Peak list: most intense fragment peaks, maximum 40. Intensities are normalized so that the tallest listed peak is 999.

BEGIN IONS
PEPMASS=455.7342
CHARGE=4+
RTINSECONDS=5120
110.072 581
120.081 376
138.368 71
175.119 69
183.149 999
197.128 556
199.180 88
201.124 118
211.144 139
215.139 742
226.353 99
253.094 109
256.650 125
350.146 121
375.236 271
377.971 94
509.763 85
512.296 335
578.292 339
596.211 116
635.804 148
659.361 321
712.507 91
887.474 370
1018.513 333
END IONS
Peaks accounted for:
imm(H)	110.072
imm(F)	120.081
y(1)	175.119
internal LP-CO	183.149
internal LS	201.124
internal LP	211.144
a(2)	215.139
internal DH	253.094
y(4)^2	256.650
internal PDH	350.146
y(3)	375.236
y(8)^2	509.763
y(4)	512.296
y(9)^2	578.292
internal PDHMD	596.211
y(10)^2	635.804
y(5)	659.361
y(7)	887.474
y(8)	1018.513
Plausible peptides:
* ELPIPDHMDIFHLSR | very strong, 99%
Modifications: none | Elemental formula: C82H126N22O23S | Theoretical neutral mass: 1818.9087 Da | Precursor mass error: -0.5 ppm | Explained intensity: 85% | Backbone bonds with an ion: 8 of 14 | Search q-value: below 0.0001 | Protein match: ABC transporter domain-containing protein (ABCF6, A0A3Q7IZJ7) | Residues: 124-138 | Order not shown by the fragments: E1-P5, D9-I10, L13-S14

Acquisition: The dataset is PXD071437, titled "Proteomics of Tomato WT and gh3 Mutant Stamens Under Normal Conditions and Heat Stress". The sample was taken from Solanum lycopersicum. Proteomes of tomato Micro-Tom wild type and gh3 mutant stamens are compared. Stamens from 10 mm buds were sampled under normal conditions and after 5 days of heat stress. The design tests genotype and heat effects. Conditions of this sample: strain: Micro-Tom; material: stamens from 10 mm floral buds. The peptides result from digestion with trypsin. Analysis was carried out on Q Exactive.